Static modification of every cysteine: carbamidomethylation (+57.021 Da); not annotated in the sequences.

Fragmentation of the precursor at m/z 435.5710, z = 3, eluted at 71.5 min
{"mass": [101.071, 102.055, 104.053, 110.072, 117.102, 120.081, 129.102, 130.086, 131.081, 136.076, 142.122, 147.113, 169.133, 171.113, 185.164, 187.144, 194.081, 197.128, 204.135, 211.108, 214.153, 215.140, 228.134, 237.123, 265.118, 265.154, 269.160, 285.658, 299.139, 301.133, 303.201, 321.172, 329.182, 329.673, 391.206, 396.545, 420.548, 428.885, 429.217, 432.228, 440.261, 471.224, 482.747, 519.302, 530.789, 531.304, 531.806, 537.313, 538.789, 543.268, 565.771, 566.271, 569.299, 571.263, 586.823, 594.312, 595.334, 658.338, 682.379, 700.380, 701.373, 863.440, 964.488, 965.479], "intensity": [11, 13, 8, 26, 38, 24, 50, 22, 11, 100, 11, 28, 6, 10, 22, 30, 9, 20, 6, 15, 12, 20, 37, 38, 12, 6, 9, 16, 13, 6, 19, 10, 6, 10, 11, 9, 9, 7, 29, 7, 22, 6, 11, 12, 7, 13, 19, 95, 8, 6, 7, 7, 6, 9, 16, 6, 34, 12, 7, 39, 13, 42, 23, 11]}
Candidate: VQLTYYPHGVK, 99%
Modifications: none
Calculated monoisotopic mass: 1303.6925 Da
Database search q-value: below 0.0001
Protein match: Inositol hexakisphosphate and diphosphoinositol-pentakisphosphate kinase 1 (PPIP5K1, Q6PFW1)
Position in protein: 490-500
Species: Homo sapiens
Annotation: immonium Q at 101.07, immonium H at 110.07, y1-H2O at 129.10, y1-NH3 at 130.09, immonium Y at 136.08, y1 at 147.11, internal LT-CO at 187.14, internal LT-H2O at 197.13, b2-NH3 at 211.11, internal LT at 215.14, b2 at 228.13, internal TY-CO at 237.12, internal TY at 265.12, y5²⁺ at 269.16, y3 at 303.20, internal PHGV at 391.21, y7²⁺ at 432.23, y4 at 440.26, y8²⁺ at 482.75, y5 at 537.31, y10-H2O²⁺ at 594.31, y6 at 700.38, y7 at 863.44, y8 at 964.49

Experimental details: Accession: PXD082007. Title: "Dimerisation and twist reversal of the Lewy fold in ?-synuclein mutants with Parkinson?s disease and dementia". The sample is from Homo sapiens. Cleavage enzyme: trypsin. The peptide ions were fragmented by HCD.